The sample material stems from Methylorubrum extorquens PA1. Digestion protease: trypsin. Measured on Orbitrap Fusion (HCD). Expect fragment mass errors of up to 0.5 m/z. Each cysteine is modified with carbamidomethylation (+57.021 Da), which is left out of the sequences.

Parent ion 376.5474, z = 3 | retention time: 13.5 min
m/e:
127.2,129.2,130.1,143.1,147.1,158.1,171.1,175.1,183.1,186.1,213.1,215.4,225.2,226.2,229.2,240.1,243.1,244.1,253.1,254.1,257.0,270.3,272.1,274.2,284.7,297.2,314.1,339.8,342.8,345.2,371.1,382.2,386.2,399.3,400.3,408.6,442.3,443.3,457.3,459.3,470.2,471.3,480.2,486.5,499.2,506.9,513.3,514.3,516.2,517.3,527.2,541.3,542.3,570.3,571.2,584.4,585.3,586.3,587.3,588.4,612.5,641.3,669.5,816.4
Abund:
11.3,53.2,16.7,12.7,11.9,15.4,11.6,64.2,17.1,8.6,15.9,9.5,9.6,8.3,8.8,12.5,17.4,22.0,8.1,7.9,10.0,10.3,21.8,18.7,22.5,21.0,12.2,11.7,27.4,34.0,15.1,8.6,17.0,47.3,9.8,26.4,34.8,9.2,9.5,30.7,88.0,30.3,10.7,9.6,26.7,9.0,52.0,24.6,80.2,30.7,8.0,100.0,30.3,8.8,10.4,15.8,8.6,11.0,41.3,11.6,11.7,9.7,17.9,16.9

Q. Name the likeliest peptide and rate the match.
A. RLEAAAGNAVR
Chance of being right: 0.99

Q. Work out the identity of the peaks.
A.
129.2: a1+
158.1: y1-NH3+
175.1: y1+
270.3: b2+
274.2: y2+
345.2: y3+
382.2: b3-NH3+
399.3: b3+
400.3: b3+ iso1
442.3: y4-NH3+ or a4+
459.3: y4+
470.2: b4+
471.3: b4+ iso1
486.5: y10++
516.2: y5+
517.3: y5+ iso1
541.3: b5+
542.3: b5+ iso1
587.3: y6+
588.4: y6+ iso1

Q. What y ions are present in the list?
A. y1, y2, y3, y4, y5, y6 and y10.